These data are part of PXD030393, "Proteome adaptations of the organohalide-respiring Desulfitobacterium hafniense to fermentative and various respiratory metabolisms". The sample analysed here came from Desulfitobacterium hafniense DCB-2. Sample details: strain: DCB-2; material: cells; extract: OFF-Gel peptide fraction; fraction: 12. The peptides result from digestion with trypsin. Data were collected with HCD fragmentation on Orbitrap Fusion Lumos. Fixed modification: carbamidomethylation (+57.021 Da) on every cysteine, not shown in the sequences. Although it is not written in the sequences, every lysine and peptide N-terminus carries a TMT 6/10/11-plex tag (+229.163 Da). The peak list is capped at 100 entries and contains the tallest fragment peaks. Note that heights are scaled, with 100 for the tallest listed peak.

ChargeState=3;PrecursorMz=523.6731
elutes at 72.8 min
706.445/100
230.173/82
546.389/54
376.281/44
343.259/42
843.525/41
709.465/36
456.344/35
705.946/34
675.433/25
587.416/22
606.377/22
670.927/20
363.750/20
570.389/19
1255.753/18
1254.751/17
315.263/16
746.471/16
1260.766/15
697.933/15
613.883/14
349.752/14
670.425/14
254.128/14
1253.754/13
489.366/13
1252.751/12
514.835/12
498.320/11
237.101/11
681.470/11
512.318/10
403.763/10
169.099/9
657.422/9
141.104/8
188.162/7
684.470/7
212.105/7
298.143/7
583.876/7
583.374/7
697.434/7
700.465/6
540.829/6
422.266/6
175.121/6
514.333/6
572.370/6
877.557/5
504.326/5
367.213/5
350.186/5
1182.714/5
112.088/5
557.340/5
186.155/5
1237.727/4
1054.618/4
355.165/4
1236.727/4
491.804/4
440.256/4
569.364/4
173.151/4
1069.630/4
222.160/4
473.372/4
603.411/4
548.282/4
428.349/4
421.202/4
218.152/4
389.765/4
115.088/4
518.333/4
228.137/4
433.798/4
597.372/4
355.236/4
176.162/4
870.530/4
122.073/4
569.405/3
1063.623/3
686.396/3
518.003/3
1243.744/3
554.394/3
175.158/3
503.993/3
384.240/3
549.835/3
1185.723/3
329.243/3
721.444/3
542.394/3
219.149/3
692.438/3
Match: LLNRPAEGLK
Probability correct: 0.99
Other candidates: none found
Modified residues: only the fixed ones
Formula: C65[13C]8H127N17[15N]2O18
Theoretical neutral mass: 1567.9816 Da
Explained intensity: 48%
Bond coverage: 9 of 9
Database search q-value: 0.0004
From protein: Acetate kinase (ackA, B8FRT2)
Position in protein: 194-203
Peak annotations: 376.281 y1+ | 489.366 y2+ | 546.389 y3+ | 675.433 y4+ | 746.471 y5+ | 843.525 y6+ | 422.266 y6++ | 557.340 y8++ | 613.883 y9++ | 343.259 b1+ | 456.344 b2+ | 570.389 b3+ | 363.750 b4++ | 512.318 b7++ | 540.829 b8++ | 597.372 b9++ | 657.422 y4-H2O+ | 491.804 y7-NH3++ | 709.465 b4-NH3+ | 355.236 b4-NH3++ | 403.763 b5-NH3++ | 877.557 b6-NH3+ | 1063.623 b8-NH3+ | 315.263 a1+ | 428.349 a2+ | 542.394 a3+ | 518.003 precursor-NH3+++ | 298.143 internal-PAE | 355.165 internal-PAEG | 384.240 internal-LNR | 112.088 imm. R-NH3 | 230.173 tag ion | 518.333 precursor-NH3+++ M+1